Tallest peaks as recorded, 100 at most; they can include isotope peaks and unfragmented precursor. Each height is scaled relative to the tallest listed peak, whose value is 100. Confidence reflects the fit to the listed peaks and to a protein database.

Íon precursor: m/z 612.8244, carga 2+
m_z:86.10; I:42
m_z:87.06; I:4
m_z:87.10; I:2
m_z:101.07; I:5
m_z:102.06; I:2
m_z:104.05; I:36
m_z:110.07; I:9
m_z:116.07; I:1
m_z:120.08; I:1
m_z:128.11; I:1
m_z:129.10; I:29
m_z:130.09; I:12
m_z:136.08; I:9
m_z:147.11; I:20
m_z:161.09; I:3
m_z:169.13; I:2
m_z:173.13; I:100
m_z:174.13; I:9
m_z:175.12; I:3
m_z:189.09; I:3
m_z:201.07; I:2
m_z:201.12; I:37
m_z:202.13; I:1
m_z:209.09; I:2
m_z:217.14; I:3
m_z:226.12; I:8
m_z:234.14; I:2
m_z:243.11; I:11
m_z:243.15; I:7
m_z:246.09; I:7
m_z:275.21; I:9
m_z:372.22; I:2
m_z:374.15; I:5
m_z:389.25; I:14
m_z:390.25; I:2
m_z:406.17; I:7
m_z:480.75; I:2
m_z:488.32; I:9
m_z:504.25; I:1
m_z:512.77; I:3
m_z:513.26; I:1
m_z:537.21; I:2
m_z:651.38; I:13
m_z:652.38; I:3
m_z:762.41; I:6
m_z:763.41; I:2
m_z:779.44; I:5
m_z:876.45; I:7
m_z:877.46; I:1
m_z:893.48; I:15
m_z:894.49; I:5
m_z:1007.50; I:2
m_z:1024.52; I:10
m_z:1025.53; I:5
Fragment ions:
- 147.11: y1
- 275.21: y2
- 389.25: y3
- 488.32: y4
- 651.38: y5
- 779.44: y6
- 893.48: y7
- 1024.52: y8
- 512.77: y8++
- 201.12: b2
- 129.10: y1-H2O
- 130.09: y1-NH3
- 372.22: y3-NH3
- 762.41: y6-NH3
- 876.45: y7-NH3
- 1007.50: y8-NH3
- 504.25: y8-NH3++
- 173.13: a2
- 243.11: internal NQ
- 243.15: internal NK
- 246.09: internal MN
- 374.15: internal MNQ
- 406.17: internal NQY
- 537.21: internal MNQY
- 86.10: immonium L/I
- 87.06: immonium N
- 101.07: immonium Q
- 104.05: immonium M
- 136.08: immonium Y
- 87.10: immonium L/I iso1
- 174.13: a2 iso1
- 202.13: b2 iso1
- 390.25: y3 iso1
- 652.38: y5 iso1
- 877.46: y7-NH3 iso1
- 894.49: y7 iso1
- 1025.53: y8 iso1
Interpretation: SLMNQYVNKK [99%]
Matched intensity: 91%
Cleavages seen: 8 of 9
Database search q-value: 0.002
Measured neutral mass: 1223.634 Da
Cleavage: one end was not made by the enzyme

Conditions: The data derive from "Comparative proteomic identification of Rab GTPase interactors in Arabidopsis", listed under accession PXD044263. Organism of origin: Arabidopsis thaliana. The sample: strain: Col-0; material: roots; treatment: naphthyl acetic acid; dose: 5 µM; time: 3 days after treatment (17 days growth); medium: 0.3x Murashige and Skoog, 1% sucrose, liquid; extract: anti-GFP co-immunoprecipitation of crosslinked microsomes. Cleaved with trypsin. The data come from Q Exactive.